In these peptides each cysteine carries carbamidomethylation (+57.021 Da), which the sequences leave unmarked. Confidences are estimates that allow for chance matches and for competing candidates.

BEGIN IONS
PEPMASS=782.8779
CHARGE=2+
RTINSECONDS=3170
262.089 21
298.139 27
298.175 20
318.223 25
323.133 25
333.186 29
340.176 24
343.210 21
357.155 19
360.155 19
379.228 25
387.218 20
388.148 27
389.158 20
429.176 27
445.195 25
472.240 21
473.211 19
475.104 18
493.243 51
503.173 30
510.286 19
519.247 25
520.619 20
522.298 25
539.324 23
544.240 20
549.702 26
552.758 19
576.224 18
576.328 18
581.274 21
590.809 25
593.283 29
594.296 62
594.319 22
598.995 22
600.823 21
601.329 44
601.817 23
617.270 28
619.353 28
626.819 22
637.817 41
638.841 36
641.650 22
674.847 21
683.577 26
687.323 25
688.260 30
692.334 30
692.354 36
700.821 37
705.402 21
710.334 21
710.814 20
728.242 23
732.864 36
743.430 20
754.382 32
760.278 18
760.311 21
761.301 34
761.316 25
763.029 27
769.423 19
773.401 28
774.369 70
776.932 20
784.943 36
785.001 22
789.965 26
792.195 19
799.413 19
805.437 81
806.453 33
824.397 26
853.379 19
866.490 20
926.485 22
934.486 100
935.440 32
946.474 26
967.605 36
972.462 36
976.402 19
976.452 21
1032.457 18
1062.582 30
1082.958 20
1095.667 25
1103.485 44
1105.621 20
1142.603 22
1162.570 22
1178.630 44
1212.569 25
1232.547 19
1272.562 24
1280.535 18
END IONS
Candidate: (ac)-MDVDKELVMESVK
Confidence: confident, 99%
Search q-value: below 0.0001 | Precursor neutral mass: 1563.741 Da
Interpreted peaks: 593.283 (y5); 692.354 (y6); 805.437 (y7); 934.486 (y8); 1062.582 (y9); 638.841 (y11^2+); 388.148 (b3); 503.173 (b4); 760.311 (b6); 972.462 (b8); 1103.485 (b9); 1232.547 (b10); 700.821 (b12-H2O^2+); 360.155 (a3); 774.369 (parent-NH3^2+)

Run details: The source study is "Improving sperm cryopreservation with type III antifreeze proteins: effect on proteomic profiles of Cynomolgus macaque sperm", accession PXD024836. The sample: organism: Macaca fascicularis; material: sperm. The proteins had been digested by trypsin. These spectra were measured on timsTOF Pro.